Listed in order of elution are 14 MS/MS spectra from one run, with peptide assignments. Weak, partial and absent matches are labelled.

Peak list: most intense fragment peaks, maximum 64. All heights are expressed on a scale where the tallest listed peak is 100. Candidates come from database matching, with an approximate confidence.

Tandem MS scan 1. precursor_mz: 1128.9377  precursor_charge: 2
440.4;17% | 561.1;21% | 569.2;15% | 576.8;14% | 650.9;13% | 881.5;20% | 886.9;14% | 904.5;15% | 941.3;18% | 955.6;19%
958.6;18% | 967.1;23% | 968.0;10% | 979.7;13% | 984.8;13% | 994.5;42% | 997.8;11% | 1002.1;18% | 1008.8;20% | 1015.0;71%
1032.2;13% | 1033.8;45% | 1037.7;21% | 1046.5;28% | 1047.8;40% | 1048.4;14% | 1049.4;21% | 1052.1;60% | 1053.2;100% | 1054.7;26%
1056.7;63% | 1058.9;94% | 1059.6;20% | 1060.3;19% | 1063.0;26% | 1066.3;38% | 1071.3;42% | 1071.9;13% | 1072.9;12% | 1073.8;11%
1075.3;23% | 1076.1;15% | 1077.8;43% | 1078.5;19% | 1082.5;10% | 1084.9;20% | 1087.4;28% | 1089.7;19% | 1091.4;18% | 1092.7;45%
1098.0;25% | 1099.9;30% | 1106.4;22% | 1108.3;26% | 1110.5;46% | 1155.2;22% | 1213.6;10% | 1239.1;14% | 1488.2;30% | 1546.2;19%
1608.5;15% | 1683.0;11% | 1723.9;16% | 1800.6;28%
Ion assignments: no ion series assigned
ID: unidentified
Measured neutral mass: 2255.861 Da

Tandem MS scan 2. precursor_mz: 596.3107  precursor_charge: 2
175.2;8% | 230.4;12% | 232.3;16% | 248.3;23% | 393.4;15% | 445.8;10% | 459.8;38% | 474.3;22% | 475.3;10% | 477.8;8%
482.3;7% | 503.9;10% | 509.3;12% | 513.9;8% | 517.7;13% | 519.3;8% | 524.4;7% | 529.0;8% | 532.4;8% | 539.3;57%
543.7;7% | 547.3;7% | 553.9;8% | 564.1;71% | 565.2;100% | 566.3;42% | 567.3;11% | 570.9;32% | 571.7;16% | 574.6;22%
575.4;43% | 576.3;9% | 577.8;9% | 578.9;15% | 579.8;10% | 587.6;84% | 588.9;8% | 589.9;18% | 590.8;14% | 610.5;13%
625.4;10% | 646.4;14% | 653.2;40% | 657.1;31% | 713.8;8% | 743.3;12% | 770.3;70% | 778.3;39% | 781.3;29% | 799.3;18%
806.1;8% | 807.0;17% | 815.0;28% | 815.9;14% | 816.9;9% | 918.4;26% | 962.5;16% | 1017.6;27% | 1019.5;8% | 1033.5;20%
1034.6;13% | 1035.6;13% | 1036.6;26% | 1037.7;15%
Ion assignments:
175.2,y1 +R
539.3,y4 +QHV
799.3,y6 +ME
524.4,b2 +(tmt)-YM
653.2,b3 +E
781.3,b4 +Q
918.4,b5 +H
459.8,b5^2+
1017.6,b6 +V
625.4,a3
587.6,prec-18^2+
ID: (tmt)-YMEQHVR
Assignment confidence: weak
Measured neutral mass: 1190.607 Da

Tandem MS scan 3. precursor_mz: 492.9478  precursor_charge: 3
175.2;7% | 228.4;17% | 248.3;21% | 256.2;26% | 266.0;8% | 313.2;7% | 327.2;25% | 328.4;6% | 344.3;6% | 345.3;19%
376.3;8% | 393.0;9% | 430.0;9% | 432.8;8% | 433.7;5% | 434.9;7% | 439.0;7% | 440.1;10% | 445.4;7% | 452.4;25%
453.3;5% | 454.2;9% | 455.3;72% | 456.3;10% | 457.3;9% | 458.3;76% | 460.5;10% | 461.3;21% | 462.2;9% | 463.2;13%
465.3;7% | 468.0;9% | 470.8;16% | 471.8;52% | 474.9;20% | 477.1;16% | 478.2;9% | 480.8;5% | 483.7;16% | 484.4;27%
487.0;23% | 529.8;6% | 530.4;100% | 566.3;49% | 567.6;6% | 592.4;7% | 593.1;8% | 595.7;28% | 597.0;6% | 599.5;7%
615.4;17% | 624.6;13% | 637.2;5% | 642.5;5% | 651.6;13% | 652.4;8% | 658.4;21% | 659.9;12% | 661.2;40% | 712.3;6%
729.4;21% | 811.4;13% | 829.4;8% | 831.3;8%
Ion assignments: no ion series assigned
ID: none found
Measured neutral mass: 1475.822 Da

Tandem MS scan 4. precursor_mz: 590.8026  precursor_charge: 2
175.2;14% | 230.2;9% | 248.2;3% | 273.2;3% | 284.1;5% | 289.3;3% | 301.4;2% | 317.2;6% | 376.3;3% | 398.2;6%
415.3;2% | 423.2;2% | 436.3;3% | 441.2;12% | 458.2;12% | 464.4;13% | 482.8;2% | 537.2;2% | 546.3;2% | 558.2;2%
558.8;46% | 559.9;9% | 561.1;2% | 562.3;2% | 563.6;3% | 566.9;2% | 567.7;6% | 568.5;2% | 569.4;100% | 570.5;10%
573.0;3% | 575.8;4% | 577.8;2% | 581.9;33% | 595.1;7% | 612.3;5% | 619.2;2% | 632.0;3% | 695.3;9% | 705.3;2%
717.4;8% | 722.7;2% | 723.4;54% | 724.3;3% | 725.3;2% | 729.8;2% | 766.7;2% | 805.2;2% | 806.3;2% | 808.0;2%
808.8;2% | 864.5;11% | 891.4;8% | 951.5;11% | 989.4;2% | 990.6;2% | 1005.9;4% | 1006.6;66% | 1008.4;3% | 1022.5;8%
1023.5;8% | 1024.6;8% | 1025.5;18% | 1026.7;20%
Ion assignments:
175.2,y1 +R
458.2,y4 +PAD
717.4,y6 +MQ
864.5,y7 +F
317.2,b1 +(tmt)-S
464.4,b2 +F
723.4,b4 +MQ
891.4,b6 +PA
1006.6,b7 +D
273.2,y2-17
441.2,y4-17
705.3,b4-18
289.3,a1
436.3,a2
581.9,prec-18^2+
724.3,b4 isotope
ID: (tmt)-SFMQPADR
Assignment confidence: strong
Modified residues: a TMT 6/10/11-plex tag on the N-terminus
Backbone bonds with an ion: 5 of 7
Measured neutral mass: 1179.591 Da
Residues whose order the peaks leave open: M3-Q4, P5-A6

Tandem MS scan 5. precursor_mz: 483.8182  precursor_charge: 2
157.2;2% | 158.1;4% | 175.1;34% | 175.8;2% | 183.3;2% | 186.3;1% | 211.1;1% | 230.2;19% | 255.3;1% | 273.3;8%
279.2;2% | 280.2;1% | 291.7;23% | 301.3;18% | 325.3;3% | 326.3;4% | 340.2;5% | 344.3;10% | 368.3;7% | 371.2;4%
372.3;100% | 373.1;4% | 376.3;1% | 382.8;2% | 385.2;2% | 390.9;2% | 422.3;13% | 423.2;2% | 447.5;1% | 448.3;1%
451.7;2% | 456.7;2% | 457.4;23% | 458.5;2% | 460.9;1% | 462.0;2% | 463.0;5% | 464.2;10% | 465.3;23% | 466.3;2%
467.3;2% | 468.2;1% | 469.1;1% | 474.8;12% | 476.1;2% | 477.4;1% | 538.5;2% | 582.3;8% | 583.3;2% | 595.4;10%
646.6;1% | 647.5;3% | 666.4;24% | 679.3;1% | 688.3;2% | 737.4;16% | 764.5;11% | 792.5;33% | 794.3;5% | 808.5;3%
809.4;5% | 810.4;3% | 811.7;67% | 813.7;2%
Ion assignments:
175.1,y1 +R
595.4,y5
666.4,y6 +A
301.3,b1 +(tmt)-A
372.3,b2 +A
582.3,b4 +LP
792.5,b6 +PI
158.1,y1-17
368.3,y3-17
465.3,y4-17
273.3,a1
344.3,a2
457.4,a3
474.8,prec-18^2+
373.1,b2 isotope
466.3,y4-17 isotope
583.3,b4 isotope
ID: (tmt)-AALPPIR
Assignment confidence: moderate
Measured neutral mass: 965.622 Da

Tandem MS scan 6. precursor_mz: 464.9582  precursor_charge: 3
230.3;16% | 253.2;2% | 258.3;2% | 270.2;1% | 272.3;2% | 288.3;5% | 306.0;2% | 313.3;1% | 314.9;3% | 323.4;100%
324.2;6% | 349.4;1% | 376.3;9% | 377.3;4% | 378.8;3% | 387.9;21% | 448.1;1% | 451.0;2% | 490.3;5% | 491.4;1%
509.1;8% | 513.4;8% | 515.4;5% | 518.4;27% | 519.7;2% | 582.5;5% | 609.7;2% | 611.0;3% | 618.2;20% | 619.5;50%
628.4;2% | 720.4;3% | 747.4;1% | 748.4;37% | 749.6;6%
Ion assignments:
376.3,y1 +K(tmt)
323.4,y3^2+ +LR
387.9,y4^2+ +E
377.3,b1 +(tmt)-F
490.3,b2 +L
619.5,b3 +E
748.4,b4 +E
515.4,y2-17
378.8,y4-18^2+
509.1,y6^2+ or b6^2+
491.4,b2 isotope
749.6,b4 isotope
ID: (tmt)-FLEELRK(tmt)
Assignment confidence: moderate
Measured neutral mass: 1391.853 Da

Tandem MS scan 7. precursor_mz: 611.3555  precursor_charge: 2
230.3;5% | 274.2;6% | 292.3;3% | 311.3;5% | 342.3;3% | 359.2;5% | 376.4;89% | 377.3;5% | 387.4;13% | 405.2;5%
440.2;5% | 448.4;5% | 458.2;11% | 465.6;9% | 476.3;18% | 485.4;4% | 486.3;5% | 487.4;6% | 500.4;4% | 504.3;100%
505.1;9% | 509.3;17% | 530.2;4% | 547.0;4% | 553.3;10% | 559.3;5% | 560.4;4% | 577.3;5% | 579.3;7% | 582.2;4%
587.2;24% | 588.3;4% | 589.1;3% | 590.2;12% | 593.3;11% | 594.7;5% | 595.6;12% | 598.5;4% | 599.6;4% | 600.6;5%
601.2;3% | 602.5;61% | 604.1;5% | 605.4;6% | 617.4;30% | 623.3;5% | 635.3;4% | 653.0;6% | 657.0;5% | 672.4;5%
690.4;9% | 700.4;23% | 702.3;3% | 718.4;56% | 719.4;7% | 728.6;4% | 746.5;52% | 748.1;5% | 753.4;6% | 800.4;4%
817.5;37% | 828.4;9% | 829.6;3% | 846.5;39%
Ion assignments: no ion series assigned
ID: no confident match
Measured neutral mass: 1220.696 Da

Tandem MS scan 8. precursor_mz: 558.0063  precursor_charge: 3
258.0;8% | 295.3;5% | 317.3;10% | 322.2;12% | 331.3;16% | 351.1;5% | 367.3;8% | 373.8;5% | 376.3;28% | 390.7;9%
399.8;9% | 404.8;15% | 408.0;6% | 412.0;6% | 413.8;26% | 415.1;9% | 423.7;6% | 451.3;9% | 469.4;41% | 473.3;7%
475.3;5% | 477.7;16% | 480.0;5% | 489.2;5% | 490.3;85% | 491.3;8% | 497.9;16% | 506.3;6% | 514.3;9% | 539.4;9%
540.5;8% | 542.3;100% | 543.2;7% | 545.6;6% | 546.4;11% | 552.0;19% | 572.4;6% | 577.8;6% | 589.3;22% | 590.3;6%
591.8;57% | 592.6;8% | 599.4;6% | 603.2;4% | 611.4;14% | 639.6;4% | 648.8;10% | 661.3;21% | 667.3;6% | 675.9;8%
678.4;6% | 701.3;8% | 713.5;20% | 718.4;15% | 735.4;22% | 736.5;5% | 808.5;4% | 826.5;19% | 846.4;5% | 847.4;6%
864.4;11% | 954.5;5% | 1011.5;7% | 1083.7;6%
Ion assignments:
376.3,y1 +K(tmt)
490.3,y2 +N
589.3,y3 +V
295.3,y3^2+
718.4,y4 +E
846.4,y5 +Q
423.7,y5^2+
713.5,b4
826.5,b5 +L
413.8,b5^2+
954.5,b6 +Q
477.7,b6^2+
1083.7,b7 +E
542.3,b7^2+
591.8,b8^2+ +V
648.8,b9^2+ +N
473.3,y2-17
572.4,y3-17
701.3,y4-17
808.5,b5-18
404.8,b5-18^2+
552.0,prec-18^3+
491.3,y2 isotope
590.3,y3 isotope
ID: (tmt)-LIQELQEVNK(tmt)
Assignment confidence: very strong
Modified residues: a TMT 6/10/11-plex tag on the N-terminus and a TMT 6/10/11-plex tag on K10
Backbone bonds with an ion: 6 of 9
Measured neutral mass: 1670.997 Da
Residues whose order the peaks leave open: L1-E4

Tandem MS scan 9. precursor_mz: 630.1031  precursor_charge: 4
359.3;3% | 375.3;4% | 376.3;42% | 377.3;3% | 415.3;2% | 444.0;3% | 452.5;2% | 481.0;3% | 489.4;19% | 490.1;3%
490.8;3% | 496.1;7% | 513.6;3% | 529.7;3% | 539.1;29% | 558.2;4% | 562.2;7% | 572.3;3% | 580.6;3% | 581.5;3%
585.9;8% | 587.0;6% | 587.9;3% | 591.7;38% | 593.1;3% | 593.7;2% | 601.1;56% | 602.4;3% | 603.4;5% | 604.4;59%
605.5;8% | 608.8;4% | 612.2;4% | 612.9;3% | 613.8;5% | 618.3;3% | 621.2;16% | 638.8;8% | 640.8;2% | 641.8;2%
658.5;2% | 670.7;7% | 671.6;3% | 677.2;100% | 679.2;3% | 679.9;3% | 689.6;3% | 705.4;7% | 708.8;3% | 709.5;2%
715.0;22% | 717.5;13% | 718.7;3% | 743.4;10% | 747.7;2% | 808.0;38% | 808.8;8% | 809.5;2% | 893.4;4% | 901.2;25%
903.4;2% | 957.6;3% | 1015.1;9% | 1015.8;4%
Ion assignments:
376.3,y1 +K(tmt)
489.4,y2 +I
604.4,y3 +D
717.5,y4 +L
743.4,b12^2+
808.0,b13^2+ +E
539.1,b13^3+
901.2,b14^2+ +W
601.1,b14^3+
638.8,b15^3+ +L
1015.1,b16^2+ +D
677.2,b16^3+
715.0,b17^3+ +I
602.4,b4-18
377.3,y1 isotope
605.5,y3 isotope
ID: (tmt)-VPGHTDVAHTIQEWLDIK(tmt)
Assignment confidence: strong
Modified residues: a TMT 6/10/11-plex tag on the N-terminus and a TMT 6/10/11-plex tag on K18
Backbone bonds with an ion: 6 of 17
Measured neutral mass: 2516.383 Da
Residues whose order the peaks leave open: V1-Q12

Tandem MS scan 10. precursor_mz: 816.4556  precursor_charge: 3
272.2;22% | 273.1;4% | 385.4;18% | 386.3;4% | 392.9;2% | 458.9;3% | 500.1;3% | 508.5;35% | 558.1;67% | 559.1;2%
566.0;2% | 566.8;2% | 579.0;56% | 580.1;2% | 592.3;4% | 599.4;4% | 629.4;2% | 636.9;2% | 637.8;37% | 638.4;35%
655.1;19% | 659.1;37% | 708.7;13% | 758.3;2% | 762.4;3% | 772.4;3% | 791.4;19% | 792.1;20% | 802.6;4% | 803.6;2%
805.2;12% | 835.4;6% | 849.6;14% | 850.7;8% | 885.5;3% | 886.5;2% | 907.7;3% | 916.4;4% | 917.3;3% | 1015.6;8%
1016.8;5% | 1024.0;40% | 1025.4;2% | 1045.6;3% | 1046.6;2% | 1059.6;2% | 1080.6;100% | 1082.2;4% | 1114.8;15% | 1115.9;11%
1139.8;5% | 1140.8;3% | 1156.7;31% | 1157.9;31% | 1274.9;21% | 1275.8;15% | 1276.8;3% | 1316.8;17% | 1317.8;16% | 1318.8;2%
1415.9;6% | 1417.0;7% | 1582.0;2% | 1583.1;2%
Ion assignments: no ion series assigned
ID: no peptide assigned
Measured neutral mass: 2446.345 Da

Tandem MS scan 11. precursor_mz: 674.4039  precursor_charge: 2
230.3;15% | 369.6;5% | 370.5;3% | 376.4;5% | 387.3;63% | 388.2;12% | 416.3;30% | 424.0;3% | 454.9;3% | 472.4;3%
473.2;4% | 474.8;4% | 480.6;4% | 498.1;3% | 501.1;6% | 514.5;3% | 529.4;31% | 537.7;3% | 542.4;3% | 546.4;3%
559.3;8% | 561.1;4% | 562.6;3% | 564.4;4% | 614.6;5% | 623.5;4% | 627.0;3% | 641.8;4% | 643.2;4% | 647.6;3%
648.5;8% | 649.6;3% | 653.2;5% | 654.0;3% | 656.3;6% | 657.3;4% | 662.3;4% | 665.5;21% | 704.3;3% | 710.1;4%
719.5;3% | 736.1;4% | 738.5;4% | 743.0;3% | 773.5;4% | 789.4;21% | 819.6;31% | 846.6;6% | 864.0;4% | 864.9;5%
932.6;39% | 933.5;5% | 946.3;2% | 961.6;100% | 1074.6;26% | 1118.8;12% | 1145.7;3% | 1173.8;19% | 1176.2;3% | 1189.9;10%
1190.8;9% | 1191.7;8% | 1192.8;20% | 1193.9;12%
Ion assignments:
387.3,y3 +LVR
559.3,y5 +GD
819.6,y7 +FL
932.6,y8 +L
416.3,b1 +(tmt)-W
529.4,b2 +L
789.4,b4 +FL
846.6,b5 +G
961.6,b6 +D
1074.6,b7 +L
1173.8,b8 +V
542.4,y5-17
648.5,a3
1145.7,a8
665.5,prec-18^2+
933.5,y8 isotope
ID: (tmt)-WLFLGDLVR
Assignment confidence: strong
Modified residues: a TMT 6/10/11-plex tag on the N-terminus
Backbone bonds with an ion: 7 of 8
Measured neutral mass: 1346.793 Da
Residues whose order the peaks leave open: F3-L4

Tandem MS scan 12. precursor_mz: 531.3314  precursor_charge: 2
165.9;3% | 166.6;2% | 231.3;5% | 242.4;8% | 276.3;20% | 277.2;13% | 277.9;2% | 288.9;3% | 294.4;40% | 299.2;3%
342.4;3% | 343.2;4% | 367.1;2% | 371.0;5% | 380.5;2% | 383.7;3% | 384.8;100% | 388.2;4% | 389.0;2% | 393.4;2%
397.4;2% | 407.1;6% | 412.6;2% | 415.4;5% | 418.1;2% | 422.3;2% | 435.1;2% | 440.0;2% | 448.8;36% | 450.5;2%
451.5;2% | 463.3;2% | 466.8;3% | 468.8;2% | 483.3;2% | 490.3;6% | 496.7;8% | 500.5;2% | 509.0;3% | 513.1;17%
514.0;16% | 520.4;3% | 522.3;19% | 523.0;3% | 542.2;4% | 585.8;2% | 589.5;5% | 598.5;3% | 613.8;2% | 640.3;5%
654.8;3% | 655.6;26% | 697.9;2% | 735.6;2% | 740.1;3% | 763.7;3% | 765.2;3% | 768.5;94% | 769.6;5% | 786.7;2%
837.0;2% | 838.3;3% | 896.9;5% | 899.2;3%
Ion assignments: no ion series assigned
ID: unknown
Measured neutral mass: 1060.648 Da

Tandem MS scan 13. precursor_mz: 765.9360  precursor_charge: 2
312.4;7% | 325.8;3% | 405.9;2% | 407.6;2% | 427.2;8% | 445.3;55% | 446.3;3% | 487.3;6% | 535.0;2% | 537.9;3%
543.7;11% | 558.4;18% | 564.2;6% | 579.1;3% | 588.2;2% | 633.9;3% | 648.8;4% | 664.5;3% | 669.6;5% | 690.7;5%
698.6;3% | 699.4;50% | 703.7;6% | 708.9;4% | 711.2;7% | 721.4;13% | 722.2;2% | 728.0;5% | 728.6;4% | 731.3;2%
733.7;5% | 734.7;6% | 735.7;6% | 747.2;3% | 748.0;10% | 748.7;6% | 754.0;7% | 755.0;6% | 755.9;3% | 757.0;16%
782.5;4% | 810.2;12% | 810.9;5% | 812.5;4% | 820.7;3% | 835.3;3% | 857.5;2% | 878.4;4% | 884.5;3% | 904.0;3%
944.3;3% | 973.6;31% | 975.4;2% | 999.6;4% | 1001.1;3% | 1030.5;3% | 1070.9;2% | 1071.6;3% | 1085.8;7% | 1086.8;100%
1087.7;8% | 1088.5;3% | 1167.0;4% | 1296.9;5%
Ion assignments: no ion series assigned
ID: unknown
Measured neutral mass: 1529.857 Da

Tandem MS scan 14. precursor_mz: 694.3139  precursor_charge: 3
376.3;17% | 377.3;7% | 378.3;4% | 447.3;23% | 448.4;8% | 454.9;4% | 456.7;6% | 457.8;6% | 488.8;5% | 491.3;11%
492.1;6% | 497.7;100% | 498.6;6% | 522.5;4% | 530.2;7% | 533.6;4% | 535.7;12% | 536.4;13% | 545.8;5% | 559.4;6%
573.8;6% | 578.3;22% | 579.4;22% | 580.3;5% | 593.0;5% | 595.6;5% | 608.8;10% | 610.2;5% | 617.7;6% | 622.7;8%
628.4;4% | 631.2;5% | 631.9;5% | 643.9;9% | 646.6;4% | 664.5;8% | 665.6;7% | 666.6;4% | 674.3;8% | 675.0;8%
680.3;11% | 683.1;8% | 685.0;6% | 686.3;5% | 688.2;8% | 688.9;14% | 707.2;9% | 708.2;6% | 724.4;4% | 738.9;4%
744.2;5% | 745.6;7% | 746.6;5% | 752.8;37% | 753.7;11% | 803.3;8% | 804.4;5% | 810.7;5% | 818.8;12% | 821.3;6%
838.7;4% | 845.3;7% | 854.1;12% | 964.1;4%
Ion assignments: no ion series assigned
ID: not identified
Measured neutral mass: 2079.920 Da

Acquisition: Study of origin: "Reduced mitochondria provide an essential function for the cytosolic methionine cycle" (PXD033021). The sample comes from Paratrimastix pyriformis. Proteolytic enzyme: trypsin. Acquisition details: instrument Orbitrap Fusion, fragmentation CID. Fragment tolerance: 0.5 m/z.